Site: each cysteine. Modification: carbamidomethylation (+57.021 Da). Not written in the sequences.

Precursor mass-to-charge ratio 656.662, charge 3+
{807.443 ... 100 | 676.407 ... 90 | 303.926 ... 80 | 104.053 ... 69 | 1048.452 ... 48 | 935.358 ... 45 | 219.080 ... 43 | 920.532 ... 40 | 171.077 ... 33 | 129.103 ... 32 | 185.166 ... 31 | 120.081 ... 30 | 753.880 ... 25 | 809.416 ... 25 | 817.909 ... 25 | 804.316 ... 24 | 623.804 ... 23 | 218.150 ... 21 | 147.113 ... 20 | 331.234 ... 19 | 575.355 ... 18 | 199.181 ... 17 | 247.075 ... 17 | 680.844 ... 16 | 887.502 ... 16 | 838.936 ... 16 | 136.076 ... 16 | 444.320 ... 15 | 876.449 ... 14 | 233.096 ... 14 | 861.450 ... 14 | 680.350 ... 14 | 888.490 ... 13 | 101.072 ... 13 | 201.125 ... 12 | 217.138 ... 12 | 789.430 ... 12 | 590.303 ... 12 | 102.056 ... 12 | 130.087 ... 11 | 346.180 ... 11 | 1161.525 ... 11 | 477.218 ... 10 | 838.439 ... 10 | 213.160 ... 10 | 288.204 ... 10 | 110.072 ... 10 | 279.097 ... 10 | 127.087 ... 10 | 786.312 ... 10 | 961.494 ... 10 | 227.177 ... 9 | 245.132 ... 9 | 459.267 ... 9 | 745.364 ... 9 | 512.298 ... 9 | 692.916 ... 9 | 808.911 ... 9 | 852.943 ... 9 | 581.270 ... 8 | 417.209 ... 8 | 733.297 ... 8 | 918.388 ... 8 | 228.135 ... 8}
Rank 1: DMENDKAMLIMTMLLAK - 99%
Modified residues: none
Molecular formula: C83H146N20O26S4
Calculated mass: 1966.9600 Da
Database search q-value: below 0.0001
Observed mass: 1966.964 Da
Fragment ions:
- 147.113: y(1)
- 218.150: y(2)
- 331.234: y(3)
- 444.320: y(4)
- 575.355: y(5)
- 676.407: y(6)
- 807.443: y(7)
- 920.532: y(8)
- 861.450: y(15)^2
- 247.075: b(2)
- 733.297: b(6)
- 804.316: b(7)
- 935.358: b(8)
- 1048.452: b(9)
- 1161.525: b(10)
- 581.270: b(10)^2
- 129.103: y(1)-H2O
- 130.087: y(1)-NH3
- 201.125: y(2)-NH3
- 789.430: y(7)-H2O
- 852.943: y(15)-NH3^2
- 786.312: b(7)-H2O
- 219.080: a(2)
- 199.181: internal LI-CO
- 217.138: internal ML-CO
- 227.177: internal LI
- 233.096: internal MT
- 245.132: internal ML
- 346.180: internal IMT
- 459.267: internal LIMT
- 477.218: internal IMTM
- 102.056: immonium E
- 104.053: immonium M

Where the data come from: This sample is of Mus musculus origin. Sample details: genotype: wild type; health: healthy. Proteolysis was carried out with trypsin. Tandem mass spectra were obtained on Q Exactive HF-X by means of HCD fragmentation.